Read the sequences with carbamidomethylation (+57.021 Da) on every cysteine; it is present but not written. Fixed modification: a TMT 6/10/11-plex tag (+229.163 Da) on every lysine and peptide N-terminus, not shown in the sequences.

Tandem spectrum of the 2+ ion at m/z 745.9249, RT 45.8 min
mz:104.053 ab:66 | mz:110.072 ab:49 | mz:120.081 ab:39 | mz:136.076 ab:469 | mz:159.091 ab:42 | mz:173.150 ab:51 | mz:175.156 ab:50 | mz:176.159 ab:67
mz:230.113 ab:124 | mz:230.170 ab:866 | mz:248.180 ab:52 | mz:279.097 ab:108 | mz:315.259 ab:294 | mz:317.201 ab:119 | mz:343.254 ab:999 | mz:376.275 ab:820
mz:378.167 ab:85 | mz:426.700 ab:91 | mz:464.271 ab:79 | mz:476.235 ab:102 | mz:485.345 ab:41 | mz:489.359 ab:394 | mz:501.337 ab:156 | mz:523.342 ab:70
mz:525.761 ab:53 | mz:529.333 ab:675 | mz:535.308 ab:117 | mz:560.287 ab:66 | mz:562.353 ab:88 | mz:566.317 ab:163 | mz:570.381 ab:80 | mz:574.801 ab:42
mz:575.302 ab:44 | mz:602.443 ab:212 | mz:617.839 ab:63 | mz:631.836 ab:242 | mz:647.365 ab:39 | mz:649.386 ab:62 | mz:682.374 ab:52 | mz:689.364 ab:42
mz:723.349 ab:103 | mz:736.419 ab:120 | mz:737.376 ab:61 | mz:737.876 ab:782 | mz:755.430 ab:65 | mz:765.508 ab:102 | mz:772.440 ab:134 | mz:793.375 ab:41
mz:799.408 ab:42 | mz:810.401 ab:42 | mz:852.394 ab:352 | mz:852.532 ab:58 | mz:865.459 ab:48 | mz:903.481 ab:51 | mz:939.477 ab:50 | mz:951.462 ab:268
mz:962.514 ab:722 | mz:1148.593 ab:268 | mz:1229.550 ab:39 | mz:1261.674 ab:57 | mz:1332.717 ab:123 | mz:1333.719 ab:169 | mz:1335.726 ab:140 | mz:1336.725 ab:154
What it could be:
1. LWPESSWK	very strong
Formula: C66[13C]8H109N13[15N]2O17 | Mass error: +1.2 ppm | Bonds covered: 7 of 7 | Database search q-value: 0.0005 | Measured neutral mass: 1489.835 Da | Order taken from the database: none
Interpreted peaks: 343.254 [b1] | 230.170 [tag ion] | 376.275 [y1] | 962.514 [y6] | 529.333 [b2] | 315.259 [a1] | 1148.593 [y7] | 501.337 [a2] | 736.419 [y4] | 562.353 [y2] | 755.430 [b4] | 649.386 [y3] | 865.459 [y5] | 575.302 [y7++ isotope] | 159.091 [immonium W] | 574.801 [y7++]

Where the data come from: The sample derives from Oceanidesulfovibrio marinus. Recorded for this sample: run type: fraction series; strain: CS1; material: cells. Cleaved with trypsin. The peptide ions were fragmented by HCD; the mass spectrometer was Q Exactive Plus.